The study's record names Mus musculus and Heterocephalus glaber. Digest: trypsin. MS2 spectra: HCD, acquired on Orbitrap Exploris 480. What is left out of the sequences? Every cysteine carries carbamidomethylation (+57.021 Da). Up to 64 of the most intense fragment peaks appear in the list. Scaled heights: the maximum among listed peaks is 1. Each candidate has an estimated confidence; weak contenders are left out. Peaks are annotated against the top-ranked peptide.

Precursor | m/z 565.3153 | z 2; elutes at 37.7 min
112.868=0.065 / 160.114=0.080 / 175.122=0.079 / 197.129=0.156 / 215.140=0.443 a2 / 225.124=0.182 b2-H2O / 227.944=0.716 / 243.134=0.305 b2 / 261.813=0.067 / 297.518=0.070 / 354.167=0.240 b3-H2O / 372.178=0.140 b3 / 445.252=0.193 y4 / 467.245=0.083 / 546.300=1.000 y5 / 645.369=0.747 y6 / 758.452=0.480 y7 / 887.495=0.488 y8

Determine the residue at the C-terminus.
Arginine, symbol R.

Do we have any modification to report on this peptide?
The answer is no.

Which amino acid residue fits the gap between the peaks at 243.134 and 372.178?
A difference of 129.044 is observed; it matches glutamate (E), residue mass 129.043.

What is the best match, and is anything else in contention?
1) ELELVTGNVR [99%]

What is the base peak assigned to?
At m/z 546.300 the ion is y5, which denotes the last 5 residues (TGNVR), charge 1+.